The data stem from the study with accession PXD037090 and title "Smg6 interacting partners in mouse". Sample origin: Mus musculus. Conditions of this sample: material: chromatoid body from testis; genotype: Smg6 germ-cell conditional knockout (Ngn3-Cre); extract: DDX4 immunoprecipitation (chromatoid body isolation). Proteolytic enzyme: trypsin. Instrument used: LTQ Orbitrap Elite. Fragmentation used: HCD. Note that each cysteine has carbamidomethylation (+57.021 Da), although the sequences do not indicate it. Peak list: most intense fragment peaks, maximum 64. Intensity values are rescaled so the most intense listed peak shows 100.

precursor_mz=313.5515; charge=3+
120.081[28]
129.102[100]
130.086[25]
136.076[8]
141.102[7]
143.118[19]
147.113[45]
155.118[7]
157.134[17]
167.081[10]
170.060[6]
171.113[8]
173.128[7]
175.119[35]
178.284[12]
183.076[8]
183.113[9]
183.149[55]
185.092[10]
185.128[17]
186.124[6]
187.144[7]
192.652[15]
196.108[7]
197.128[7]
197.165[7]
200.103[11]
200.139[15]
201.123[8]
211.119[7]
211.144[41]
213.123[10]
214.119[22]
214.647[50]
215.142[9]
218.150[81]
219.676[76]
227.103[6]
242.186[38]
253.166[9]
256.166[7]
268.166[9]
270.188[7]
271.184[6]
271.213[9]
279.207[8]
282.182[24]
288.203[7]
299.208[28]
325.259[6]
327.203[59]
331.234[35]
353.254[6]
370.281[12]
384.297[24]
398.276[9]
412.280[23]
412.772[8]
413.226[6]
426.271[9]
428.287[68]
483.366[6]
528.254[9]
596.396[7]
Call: LKGIVPLAK
Confidence in the match: confident
Elemental formula: C45H83N11O10; Precursor mass error: +0.2 ppm; Share of listed intensity explained: 43%; Backbone bonds with an ion: 6 of 8; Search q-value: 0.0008; Protein match: Protein disulfide-isomerase A3 (Pdia3, P27773); Location: 74-82; Species: Mus musculus; Measured neutral mass: 937.633 Da; Residues whose order the peaks leave open: L1-K2, I4-V5
Assignments: y1+ +K 147.113, y2+ +A 218.150, y3+ +L 331.234, y4+ +P 428.287, y4++ 214.647, b2+ +LK 242.186, b3+ +G 299.208, y1-H2O+ 129.102, y1-NH3+ 130.086, y2-H2O+ 200.139, y2-NH3+ 201.123, b3-NH3+ 282.182, b3-H2O++ 141.102, a3+ 271.213, internal KGIV 398.276